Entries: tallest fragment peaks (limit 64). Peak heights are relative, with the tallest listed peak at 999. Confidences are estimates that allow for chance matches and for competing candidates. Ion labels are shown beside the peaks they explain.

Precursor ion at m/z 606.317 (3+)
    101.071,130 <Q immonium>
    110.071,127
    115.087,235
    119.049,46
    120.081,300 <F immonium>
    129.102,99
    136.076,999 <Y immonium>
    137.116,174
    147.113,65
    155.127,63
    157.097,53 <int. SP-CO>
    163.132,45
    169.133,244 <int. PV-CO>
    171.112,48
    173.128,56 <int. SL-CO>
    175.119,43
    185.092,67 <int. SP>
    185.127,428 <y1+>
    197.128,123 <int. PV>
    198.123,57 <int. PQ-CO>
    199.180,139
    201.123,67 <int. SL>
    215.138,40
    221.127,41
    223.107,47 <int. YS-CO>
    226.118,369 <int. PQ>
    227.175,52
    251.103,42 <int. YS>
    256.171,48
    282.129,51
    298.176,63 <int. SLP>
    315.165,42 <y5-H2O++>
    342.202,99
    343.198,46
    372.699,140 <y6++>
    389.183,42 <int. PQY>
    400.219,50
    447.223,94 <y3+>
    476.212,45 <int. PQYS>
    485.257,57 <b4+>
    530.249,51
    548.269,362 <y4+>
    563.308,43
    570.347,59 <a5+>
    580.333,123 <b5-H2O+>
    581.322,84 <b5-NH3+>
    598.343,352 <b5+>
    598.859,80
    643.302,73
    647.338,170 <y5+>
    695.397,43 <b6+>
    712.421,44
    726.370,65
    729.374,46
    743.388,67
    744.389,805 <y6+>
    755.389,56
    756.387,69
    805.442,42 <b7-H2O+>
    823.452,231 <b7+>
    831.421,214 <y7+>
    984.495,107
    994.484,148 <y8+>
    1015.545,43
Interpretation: K(+8)FNSLPQYSPVTFDR(+10) (99%)
PTMs: a heavy SILAC label on K1 and a heavy SILAC label on R15
Explained intensity: 73%
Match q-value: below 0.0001
Source protein: HMG box transcription factor BBX (BBX, Q8WY36)
Position in protein: 696-710
Protein's organism: Homo sapiens
Measured neutral mass: 1815.929 Da
Order taken from the database: K1-S4, F13-D14

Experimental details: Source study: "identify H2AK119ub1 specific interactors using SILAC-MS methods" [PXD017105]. Taxonomy: Homo sapiens. Sample conditions: strain: HEK293T; material: nuclear extract pull-down; extract: mononucleosome pull-down, in-gel digest; bait: H2AK119ub1 mononucleosome and unmodified H2A mononucleosome mixed. Digestion of the proteins employed trypsin. The instrument in this experiment was Q Exactive; ions were fragmented by HCD.